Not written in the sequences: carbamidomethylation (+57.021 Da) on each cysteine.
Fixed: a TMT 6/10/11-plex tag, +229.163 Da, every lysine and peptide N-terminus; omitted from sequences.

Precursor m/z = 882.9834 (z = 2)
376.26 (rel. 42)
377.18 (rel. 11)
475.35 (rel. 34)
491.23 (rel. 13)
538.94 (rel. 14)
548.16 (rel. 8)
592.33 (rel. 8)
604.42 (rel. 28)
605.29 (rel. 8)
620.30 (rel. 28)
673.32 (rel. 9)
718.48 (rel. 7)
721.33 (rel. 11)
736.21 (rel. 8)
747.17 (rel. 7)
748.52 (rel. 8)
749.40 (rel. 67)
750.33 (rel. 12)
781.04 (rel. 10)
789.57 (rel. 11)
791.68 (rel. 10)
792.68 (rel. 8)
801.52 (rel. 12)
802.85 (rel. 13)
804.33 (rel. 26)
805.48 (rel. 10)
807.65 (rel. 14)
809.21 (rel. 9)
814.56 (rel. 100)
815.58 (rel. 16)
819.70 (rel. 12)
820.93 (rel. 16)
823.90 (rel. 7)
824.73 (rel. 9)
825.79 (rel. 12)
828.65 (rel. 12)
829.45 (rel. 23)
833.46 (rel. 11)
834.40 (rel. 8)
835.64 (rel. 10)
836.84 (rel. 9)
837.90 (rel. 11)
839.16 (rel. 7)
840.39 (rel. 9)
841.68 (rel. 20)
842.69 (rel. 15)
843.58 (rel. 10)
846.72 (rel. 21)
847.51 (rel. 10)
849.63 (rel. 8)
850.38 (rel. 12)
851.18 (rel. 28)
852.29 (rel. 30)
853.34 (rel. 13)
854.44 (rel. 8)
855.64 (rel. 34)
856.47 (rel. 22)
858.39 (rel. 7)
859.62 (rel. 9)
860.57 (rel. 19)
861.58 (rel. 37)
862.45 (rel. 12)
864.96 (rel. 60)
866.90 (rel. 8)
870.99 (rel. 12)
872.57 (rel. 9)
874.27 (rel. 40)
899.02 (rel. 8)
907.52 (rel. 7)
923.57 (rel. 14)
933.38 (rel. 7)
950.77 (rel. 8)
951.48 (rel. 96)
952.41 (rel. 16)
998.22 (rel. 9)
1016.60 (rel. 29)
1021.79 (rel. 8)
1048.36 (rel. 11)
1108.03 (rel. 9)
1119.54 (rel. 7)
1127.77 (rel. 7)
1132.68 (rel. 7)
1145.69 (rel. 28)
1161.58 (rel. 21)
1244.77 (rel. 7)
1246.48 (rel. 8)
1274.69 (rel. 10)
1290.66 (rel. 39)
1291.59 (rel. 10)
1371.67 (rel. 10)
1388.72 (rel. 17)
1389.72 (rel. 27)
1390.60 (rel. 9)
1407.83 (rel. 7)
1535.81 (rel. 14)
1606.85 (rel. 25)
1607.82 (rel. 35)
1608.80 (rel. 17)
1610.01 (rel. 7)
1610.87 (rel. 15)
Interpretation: FNEEMAPIEVK
Probability correct: 99%
Not ruled out: none
PTMs: only the fixed ones; Precursor neutral mass: 1763.952 Da; Termini: one end was not made by the enzyme; Order not shown by the fragments: M5-A6, P7-I8
Marked peaks: 376.26 is y1 | 475.35 is y2 | 604.42 is y3 | 814.56 is y5 | 1016.60 is y7 | 1145.69 is y8 | 1274.69 is y9 | 1388.72 is y10 | 491.23 is b2 | 620.30 is b3 | 749.40 is b4 | 951.48 is b6 | 1161.58 is b8 | 1290.66 is b9 | 1389.72 is b10 | 1127.77 is y8-H2O | 933.38 is b6-H2O | 1371.67 is b10-H2O | 592.33 is a3 | 721.33 is a4 | 874.27 is precursor-H2O++ | 605.29 is y3 isotope | 750.33 is b4 isotope | 815.58 is y5 isotope | 952.41 is b6 isotope | 1291.59 is b9 isotope | 1390.60 is b10 isotope

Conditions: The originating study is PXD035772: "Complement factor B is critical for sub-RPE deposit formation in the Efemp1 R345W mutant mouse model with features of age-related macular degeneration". The sample analysed here came from Mus musculus. Protein digestion was performed with trypsin. Data were collected with CID fragmentation on Orbitrap Fusion Lumos. The fragment scans are low resolution (about ±0.5 m/z).